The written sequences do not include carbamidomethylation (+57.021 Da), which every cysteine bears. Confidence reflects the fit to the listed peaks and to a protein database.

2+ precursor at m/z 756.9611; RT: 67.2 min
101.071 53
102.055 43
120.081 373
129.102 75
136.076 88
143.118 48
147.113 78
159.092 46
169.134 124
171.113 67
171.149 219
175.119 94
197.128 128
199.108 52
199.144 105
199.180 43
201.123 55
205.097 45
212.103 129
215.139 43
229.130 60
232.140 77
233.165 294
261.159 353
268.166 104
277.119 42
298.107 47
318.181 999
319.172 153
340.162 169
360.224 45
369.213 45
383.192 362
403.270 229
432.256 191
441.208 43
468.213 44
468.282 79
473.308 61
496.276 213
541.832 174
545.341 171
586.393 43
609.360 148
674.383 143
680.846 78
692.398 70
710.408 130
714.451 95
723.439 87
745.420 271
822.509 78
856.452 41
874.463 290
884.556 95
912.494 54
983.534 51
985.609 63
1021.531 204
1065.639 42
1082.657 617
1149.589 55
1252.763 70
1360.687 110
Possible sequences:
1. IFGLPTGLGALLVNK	99%
Modifications: none
Molecular formula: C72H121N17O18
Calculated monoisotopic mass: 1511.9076 Da
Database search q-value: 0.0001
From protein: Molybdenum cofactor sulfurase (Mocos, Q14CH1)
Location: 265-279
Protein's organism: Mus musculus
Observed mass: 1511.908 Da
Residues whose order the peaks leave open: I1-F2, G7-L8, G9-A10
Peaks accounted for: {"Imm-F": 120.081, "y1-H2O": 129.102, "y1": 147.113, "a2": 233.165, "b2": 261.159, "int. GLP": 268.166, "b3": 318.181, "y3": 360.224, "int. GLPT": 369.213, "y4": 473.308, "y11^2+": 541.832, "y5": 586.393, "y7": 714.451, "y9": 884.556, "y10": 985.609, "y11-NH3": 1065.639, "y11": 1082.657, "b13": 1252.763}
Probable co-eluting peptide: VVPVADIITPNQFEAELLSGR (3+, m/z 756.75): y1 175.119, b2 199.144, y2 232.140, y3 319.172, y4 432.256, y5 545.341, y6 674.383, y7 745.420, y8 874.463, y9 1021.531, y10 1149.589, y12 1360.687

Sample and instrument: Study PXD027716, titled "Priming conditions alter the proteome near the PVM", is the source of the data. Sample: Mus musculus. Conditions of this sample: strain: T. gondii ME49 expressing GFP and luciferase; material: bone marrow-derived dendritic cells; treatment: Toxoplasma gondii infection; time: 2 h post-infection. The proteins had been digested by trypsin. Instrument = Q Exactive HF; fragmentation = HCD.